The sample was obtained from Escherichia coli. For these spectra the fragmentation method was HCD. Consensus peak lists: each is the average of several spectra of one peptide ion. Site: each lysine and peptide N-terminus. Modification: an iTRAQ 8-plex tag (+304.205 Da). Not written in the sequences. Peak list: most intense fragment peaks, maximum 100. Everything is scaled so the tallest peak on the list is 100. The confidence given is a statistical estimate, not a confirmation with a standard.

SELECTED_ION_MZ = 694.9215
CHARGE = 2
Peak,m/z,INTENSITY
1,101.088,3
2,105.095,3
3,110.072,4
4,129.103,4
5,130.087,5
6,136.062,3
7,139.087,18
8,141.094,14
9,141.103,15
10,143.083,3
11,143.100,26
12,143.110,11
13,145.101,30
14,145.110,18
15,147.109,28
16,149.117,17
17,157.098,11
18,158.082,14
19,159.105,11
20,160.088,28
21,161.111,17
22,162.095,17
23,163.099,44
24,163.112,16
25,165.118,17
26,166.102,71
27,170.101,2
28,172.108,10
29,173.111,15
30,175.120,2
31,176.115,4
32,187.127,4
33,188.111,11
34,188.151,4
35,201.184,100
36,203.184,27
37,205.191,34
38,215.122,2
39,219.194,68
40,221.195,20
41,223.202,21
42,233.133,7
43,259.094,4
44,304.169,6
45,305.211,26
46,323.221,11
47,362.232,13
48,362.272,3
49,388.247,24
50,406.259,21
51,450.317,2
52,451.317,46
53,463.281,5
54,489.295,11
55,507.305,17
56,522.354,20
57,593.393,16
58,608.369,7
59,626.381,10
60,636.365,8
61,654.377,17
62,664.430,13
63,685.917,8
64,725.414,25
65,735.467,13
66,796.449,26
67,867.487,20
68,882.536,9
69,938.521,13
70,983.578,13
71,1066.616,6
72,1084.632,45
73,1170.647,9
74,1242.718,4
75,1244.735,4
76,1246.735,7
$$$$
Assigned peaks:
y1 +K: 451.317
y2 +A: 522.354
y3 +A: 593.393
y4 +A: 664.430
y5 +A: 735.467
y6 +F: 882.536
y7 +T: 983.578
b1 +T: 406.259
b2 +T: 507.305
b3 +F: 654.377
b4 +A: 725.414
b5 +A: 796.449
b6 +A: 867.487
b7 +A: 938.521
b2-H2O: 489.295
b3-H2O: 636.365
a3: 626.381
prec-H2O++: 685.917
whole tag: 305.211
Possible identities:
1. TTFAAAAK [99%]
Modifications: only the fixed ones | Chemical formula: C49[13C]14H105N15[15N]2O17 | Protein: Chaperone SurA (surA, P0ABZ6) | Location: 319-326 | Organism: Escherichia coli | Residues whose order the peaks leave open: none